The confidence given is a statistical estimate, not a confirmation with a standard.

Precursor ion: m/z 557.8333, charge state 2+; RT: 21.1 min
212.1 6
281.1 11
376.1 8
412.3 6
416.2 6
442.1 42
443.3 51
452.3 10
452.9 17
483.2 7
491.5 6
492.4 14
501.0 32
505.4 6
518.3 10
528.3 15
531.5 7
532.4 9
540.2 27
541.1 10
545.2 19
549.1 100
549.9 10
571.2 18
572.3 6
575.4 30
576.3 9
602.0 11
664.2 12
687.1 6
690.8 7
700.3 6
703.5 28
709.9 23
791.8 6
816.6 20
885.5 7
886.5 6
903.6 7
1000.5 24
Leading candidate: NPSLKSRISI (medium); NPSLKSRVTI (very low)
More than one sequence is compatible with the scan.
Measured neutral mass: 1113.652 Da
Labelled peaks for the leading candidate: b2 212.1, b3-18 281.1, b4 412.3, y8-18^2 443.3, y8^2 452.3, y9^2 501.0, b5 540.2, b5 iso1 541.1, precursor-18^2 549.1, y5 575.4, y5 iso1 576.3, y6 703.5, y7 816.6, y8-18 885.5, y8 903.6, y9 1000.5

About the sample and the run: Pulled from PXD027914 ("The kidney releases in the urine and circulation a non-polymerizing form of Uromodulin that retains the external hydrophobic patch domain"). Species sampled: Homo sapiens. Digestion enzyme: chymotrypsin. The data were collected using CID fragmentation. Fragment masses are of low resolution, good to about 0.5 m/z.